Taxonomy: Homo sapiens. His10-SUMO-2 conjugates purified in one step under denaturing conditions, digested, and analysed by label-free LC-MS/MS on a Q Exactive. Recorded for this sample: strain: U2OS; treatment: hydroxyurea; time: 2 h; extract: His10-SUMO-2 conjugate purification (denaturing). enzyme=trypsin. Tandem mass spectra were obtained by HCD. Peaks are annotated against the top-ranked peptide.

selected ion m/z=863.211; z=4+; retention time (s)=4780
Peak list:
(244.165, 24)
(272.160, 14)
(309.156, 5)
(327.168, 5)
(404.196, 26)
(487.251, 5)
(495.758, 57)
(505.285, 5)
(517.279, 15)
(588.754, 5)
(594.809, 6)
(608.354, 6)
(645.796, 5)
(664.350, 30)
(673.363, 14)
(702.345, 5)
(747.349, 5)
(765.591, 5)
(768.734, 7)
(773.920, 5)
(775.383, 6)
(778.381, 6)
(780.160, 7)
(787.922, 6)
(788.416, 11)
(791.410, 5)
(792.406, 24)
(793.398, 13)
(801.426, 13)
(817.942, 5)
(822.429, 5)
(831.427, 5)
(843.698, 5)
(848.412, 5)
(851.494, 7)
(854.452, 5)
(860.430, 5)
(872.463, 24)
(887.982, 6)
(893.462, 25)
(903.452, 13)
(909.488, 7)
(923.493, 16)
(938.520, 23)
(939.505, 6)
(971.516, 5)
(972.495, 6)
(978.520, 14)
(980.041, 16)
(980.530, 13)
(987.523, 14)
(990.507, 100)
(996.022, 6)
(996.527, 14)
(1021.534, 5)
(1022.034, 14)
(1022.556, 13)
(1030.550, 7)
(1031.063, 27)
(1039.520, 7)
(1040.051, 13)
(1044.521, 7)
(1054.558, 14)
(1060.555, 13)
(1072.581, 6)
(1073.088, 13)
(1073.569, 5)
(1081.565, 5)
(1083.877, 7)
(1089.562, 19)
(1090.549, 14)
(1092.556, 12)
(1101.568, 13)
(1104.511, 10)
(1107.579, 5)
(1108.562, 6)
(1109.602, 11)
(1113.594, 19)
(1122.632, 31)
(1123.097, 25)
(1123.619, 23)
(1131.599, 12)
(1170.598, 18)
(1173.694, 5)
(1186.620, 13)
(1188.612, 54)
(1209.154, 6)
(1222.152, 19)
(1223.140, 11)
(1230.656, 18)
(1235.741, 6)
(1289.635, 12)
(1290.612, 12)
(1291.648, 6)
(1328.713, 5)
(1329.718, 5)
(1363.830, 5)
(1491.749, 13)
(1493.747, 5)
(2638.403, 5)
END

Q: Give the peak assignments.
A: 244.165 -> y2, 404.196 -> y3, 517.279 -> y4, 664.350 -> y5, 792.406 -> y6, 893.462 -> y7, 990.507 -> y8, 495.758 -> y8²⁺, 1188.612 -> y10, 594.809 -> y10²⁺, 1289.635 -> y11, 1491.749 -> y13, 272.160 -> b3, 505.285 -> b9²⁺, 1122.632 -> b10, 1235.741 -> b11, 923.493 -> b17²⁺, 980.041 -> b18²⁺, 1030.550 -> b19²⁺, 1131.599 -> b21²⁺, 1230.656 -> b23²⁺, 1329.718 -> b25²⁺, 978.520 -> b27³⁺, 775.383 -> y6-NH3, 972.495 -> y8-H2O, 487.251 -> y8-NH3²⁺, 1170.598 -> y10-H2O, 817.942 -> b15-NH3²⁺, 971.516 -> b18-NH3²⁺, 1022.034 -> b19-NH3²⁺, 1072.581 -> b20-NH3²⁺, 1123.097 -> b21-NH3²⁺, 1222.152 -> b23-NH3²⁺, 309.156 -> int(PTQ-H2O), 327.168 -> int(PTQ), 747.349 -> int(PTQFLC(cam)), 1073.088 -> b20-NH3²⁺ 13C

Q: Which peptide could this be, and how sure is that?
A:
* LASPELERLIIQSSNGHITTTPTPTQFLC(cam)PK: 99%

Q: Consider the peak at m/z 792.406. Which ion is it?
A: m/z: 792.406 | Ion: y6 | Description: the last 6 residues (QFLCPK), charge 1+